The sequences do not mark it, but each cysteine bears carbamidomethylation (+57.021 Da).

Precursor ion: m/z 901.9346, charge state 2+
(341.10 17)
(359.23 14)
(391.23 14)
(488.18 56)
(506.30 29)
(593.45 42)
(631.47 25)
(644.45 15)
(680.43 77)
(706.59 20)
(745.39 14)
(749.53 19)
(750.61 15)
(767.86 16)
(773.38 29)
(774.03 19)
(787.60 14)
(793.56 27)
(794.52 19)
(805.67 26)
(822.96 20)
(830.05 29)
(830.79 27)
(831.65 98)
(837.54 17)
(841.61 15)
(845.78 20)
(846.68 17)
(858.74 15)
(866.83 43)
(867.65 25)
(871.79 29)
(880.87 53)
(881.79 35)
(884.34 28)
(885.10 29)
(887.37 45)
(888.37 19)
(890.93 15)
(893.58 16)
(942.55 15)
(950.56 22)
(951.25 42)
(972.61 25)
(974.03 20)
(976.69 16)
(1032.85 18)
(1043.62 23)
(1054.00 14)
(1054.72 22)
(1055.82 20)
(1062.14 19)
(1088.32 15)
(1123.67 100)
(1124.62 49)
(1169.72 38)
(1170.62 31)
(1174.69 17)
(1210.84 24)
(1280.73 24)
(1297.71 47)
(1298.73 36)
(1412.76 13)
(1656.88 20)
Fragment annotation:
* 391.23 = y3
* 593.45 = y5
* 680.43 = y6
* 793.56 = y7
* 1054.72 = y9
* 1169.72 = y10
* 1297.71 = y11
* 773.38 = y13++
* 830.05 = y14++
* 359.23 = b3
* 749.53 = b6
* 1123.67 = b9
* 1210.84 = b10
* 1412.76 = b12
* 1656.88 = b14
* 341.10 = b3-H2O
* 506.30 = y4 or b4
* 1280.73 = b11-NH3 or y11-NH3
* 1124.62 = b9 isotope
* 1170.62 = y10 isotope
* 1298.73 = y11 isotope
Interpretation: [+43.0058]-TITFQDFNLSSDLMK (prob. 90%)
Error: -0.6 ppm
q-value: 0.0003
Protein's organism: Bacillus subtilis
Order not fixed by the main ion series: F7-N8, S11-D12, L13-M14

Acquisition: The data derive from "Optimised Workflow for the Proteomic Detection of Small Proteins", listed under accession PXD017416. Source organism: Bacillus subtilis subsp. subtilis str. 168. Recorded for this sample: strain: 168 trp+; material: cells; extract: Lys-C digest; method: LTQ Orbitrap Elite, CID. Spectra were acquired by CID fragmentation. MS2 resolution: low (0.5 m/z tolerance).